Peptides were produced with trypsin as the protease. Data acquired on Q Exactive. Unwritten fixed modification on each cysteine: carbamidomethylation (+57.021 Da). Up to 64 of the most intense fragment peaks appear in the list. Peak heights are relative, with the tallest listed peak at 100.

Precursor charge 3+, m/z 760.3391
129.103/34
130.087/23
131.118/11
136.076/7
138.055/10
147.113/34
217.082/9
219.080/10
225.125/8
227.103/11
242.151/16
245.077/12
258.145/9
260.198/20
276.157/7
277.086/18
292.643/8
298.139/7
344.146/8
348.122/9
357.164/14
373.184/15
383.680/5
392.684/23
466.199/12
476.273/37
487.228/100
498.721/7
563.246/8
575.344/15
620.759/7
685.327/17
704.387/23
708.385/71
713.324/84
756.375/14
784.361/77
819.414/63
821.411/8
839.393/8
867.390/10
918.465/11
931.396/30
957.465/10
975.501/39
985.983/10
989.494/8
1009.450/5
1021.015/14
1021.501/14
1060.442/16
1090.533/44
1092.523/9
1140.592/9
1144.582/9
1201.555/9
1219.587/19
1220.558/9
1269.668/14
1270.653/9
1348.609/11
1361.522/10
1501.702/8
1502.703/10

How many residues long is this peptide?
It contains 20 residues.

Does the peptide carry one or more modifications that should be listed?
Yes, report oxidation on M8.

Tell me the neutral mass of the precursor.
M = (m/z − 1.00728) × 3 = 2277.995 Da.

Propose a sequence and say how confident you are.
#1 RSENPEAM(+15.99)EEDGVDEVSEIK (confidence 99%)

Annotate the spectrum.
129.103 y1-H2O, 130.087 y1-NH3, 147.113 y1, 217.082 int. SE, 219.080 int. AM(+15.99), 227.103 int. PE, 245.077 int. ED, 260.198 y2, 277.086 int. M(+15.99)E, 292.643 b5^2, 298.139 int. PEA, 344.146 int. VDE, 348.122 int. EAM(+15.99), 357.164 b6^2, 373.184 b3, 383.680 b7-H2O^2, 392.684 b7^2, 466.199 b8^2, 476.273 y4, 487.228 b4, 575.344 y5, 685.327 a6, 704.387 y6, 713.324 b6, 784.361 b7, 819.414 y7, 931.396 b8, 975.501 y9, 1060.442 b9, 1090.533 y10, 1201.555 y11-H2O, 1219.587 y11, 1348.609 y12, 1361.522 b12

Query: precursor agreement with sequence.
Error in ppm: +2.1 (calculated m/z 760.3375).

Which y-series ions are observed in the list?
y1, y2, y4, y5, y6, y7, y9, y10, y11 and y12.

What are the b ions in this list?
b3, b4, b5, b6, b7, b8, b9 and b12.